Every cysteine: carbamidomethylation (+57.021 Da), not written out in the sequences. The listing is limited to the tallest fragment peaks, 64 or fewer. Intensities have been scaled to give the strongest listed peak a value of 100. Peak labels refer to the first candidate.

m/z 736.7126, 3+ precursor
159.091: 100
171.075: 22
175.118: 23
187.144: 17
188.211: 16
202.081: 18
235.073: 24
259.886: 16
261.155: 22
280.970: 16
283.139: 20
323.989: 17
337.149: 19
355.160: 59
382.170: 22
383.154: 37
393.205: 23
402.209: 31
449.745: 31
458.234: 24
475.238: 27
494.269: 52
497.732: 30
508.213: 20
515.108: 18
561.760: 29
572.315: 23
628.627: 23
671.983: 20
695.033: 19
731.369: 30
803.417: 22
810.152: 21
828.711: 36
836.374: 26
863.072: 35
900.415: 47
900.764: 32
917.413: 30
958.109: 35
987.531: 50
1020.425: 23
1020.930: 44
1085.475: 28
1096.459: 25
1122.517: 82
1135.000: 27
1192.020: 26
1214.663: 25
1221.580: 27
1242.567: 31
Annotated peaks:
- 175.118: y1+
- 393.205: b7-H2O++
- 402.209: b7++
- 449.745: b8-H2O++
- 475.238: b4+
- 494.269: b9++
- 497.732: y8++
- 508.213: y4+
- 561.760: y10++
- 572.315: b11++
- 803.417: b7+
- 987.531: b9+
- 1122.517: y10+
- 1214.663: b12+
- 1221.580: y11+
Suggested sequence: RGFNIQSLAVGATEQKDMSR (confidence 0.90)
Theoretical neutral mass: 2207.1117 Da
Backbone bonds with an ion: 8 of 19
Source protein: Acetolactate synthase small subunit (ilvH, A0QUX7)
Location: 31-50
Species: Mycolicibacterium smegmatis
Neutral mass: 2207.116 Da

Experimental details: The biological material was derived from Mycolicibacterium smegmatis. Sample conditions: material: cells; genotype: ApeB-FLAG; treatment: anhydrotetracycline induction; dose: 10 ng/mL anhydrotetracycline; time: stationary phase (24 h); medium: Middlebrook 7H9 with 0.2% glycerol and 0.05% Tween 80; extract: anti-FLAG immunoprecipitation eluate. Enzyme used for proteolysis: trypsin. The fragmentation method was HCD, and the measurements were made on Orbitrap Fusion Lumos.